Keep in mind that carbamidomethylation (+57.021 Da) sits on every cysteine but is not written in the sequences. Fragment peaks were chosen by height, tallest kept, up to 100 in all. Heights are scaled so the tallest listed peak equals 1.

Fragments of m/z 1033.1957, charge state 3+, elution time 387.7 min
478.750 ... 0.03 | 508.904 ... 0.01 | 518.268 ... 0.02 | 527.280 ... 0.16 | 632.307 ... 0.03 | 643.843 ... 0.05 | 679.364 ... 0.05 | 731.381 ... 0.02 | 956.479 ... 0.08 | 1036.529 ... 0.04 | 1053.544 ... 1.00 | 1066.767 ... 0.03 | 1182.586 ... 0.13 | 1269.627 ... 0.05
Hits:
- TSVGTLLDSLVEAAVAEATSEPPQVNTQNR (confidence 60%)
- something unlisted (confidence 40%)
Neutral mass: 3096.565 Da
Annotated peaks: 478.750 y8 2+; 518.268 y4; 527.280 y9 2+; 632.307 y5; 731.381 y6; 956.479 y8; 1036.529 y9-NH3; 1053.544 y9; 1182.586 y10; 1269.627 y11

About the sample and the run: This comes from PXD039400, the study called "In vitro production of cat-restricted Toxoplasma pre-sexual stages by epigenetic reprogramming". The study's record names Homo sapiens and Toxoplasma gondii RH. Conditions of this sample: strain: RH AP2XII-1 mAID / AP2XI-2 mAID; material: infected human foreskin fibroblast cells; genotype: AP2XII-1 and AP2XI-2 conditional double knockdown (auxin-inducible degron); treatment: indole-3-acetic acid (AP2 depletion); time: 48 h; medium: DMEM with 10% fetal bovine serum. Peptides were generated by digestion with trypsin. MS used: Q Exactive HF.